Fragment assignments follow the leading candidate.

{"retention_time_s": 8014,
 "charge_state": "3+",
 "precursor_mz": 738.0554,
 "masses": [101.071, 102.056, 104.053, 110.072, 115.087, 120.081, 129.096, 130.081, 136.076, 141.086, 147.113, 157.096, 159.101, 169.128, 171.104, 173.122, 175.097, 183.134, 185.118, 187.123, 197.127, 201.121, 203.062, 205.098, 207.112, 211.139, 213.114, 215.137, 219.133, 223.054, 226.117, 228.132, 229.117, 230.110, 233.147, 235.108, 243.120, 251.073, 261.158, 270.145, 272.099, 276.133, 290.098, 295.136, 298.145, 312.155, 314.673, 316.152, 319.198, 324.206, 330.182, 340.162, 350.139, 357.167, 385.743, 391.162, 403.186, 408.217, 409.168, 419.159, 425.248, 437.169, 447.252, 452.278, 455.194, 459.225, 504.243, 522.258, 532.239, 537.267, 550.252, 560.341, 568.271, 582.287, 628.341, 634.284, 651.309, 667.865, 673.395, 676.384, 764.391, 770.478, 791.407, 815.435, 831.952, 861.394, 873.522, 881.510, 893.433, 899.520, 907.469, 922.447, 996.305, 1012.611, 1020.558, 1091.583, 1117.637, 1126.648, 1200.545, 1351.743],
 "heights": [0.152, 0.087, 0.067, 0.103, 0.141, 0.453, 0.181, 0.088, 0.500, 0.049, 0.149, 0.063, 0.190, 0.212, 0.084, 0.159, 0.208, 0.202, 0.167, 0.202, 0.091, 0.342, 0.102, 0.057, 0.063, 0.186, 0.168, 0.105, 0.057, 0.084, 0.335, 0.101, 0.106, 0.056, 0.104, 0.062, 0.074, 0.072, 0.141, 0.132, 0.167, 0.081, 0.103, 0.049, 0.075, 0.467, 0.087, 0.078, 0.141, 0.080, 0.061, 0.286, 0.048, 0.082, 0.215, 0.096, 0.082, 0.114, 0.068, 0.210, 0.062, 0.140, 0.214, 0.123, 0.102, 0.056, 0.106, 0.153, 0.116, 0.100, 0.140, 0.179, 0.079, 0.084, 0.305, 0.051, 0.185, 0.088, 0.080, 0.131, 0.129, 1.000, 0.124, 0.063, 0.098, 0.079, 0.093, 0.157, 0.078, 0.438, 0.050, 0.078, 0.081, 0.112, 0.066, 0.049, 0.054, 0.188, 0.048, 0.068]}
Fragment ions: y1 +K 147.113; y3 +TA 319.198; y4 +Q 447.252; y5 +I 560.341; y7 +PL 770.478; y7++ 385.743; y8 +E 899.520; y9 +I 1012.611; y10 +N 1126.648; y12 +PQ 1351.743; y12++ 676.384; y15++ +PVD 831.952; b2 +IS 201.121; b3 +D 316.152; b4 +S 403.186; b5 +F 550.252; b8 +PVD 861.394; b11 +PQN 1200.545; y8-H2O 881.510; y12-NH3++ 667.865; b3-H2O 298.145; b5-H2O 532.239; a5 522.258; internal-SDS 290.098; internal-PVD 312.155; internal-PQN 340.162; internal-SDSF 437.169; internal-FPVD 459.225; internal-PVDPQ 537.267; internal-PQNIE 582.287; internal-PVDPQN 651.309; Q immonium 101.071; E immonium 102.056; F immonium 120.081
Proposed peptide: ISDSFPVDPQNIEPLIQTAK
Estimated confidence: 0.99
Could also be: nothing close
Mods: none
Formula: C99H158N24O33
Calculated mass: 2211.1423 Da
Error: +0.9 ppm
Matched intensity: 46%
Bonds covered: 13 of 19
Protein's organism: Gallus gallus
Measured neutral mass: 2211.144 Da
Order not fixed by the main ion series: I1-S2, P6-D8, P9-Q10, P14-L15, T18-A19

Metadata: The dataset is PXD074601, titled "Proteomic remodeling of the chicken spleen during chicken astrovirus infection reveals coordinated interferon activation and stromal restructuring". Taxon: Gallus gallus. Conditions of this sample: strain: specific-pathogen-free White Leghorn; material: spleen; time: 4 days post-infection. Protease for the digest: trypsin. Spectra were acquired on Q Exactive.